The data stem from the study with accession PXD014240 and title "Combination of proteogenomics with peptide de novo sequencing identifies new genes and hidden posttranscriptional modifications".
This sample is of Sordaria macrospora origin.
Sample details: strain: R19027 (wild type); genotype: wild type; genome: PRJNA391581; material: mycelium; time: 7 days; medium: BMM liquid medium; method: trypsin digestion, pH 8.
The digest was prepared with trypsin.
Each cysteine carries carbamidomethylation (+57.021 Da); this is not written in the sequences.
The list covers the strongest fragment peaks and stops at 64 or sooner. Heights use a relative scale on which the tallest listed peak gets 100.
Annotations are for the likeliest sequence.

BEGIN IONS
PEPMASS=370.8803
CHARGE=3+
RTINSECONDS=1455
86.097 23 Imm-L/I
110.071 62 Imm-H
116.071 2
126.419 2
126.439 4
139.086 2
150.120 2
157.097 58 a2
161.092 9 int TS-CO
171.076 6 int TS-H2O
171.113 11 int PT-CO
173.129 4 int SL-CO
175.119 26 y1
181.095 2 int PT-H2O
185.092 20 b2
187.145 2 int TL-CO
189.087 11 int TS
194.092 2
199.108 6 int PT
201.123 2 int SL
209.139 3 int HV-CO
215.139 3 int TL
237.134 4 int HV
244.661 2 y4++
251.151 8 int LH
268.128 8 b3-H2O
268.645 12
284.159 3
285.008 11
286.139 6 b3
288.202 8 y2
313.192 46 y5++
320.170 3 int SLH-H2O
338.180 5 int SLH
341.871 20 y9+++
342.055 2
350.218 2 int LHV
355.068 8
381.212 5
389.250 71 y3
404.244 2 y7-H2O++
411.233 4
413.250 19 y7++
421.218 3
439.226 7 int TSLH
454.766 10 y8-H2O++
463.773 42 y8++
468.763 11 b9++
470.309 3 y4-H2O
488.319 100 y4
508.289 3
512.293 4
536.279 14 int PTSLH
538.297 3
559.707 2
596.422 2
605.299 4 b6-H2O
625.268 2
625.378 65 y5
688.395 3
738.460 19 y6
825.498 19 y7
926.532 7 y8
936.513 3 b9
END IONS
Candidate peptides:
#1 SPTSLHVTLR - 0.99
Chemical formula: C48H83N15O15
Theoretical neutral mass: 1109.6193 Da
Precursor mass error: -0.2 ppm
Intensity explained: 90%
Source protein: 3-hydroxyisobutyryl-CoA hydrolase (SMACR_02624, A0A8S9A3M2)
Neutral mass: 1109.619 Da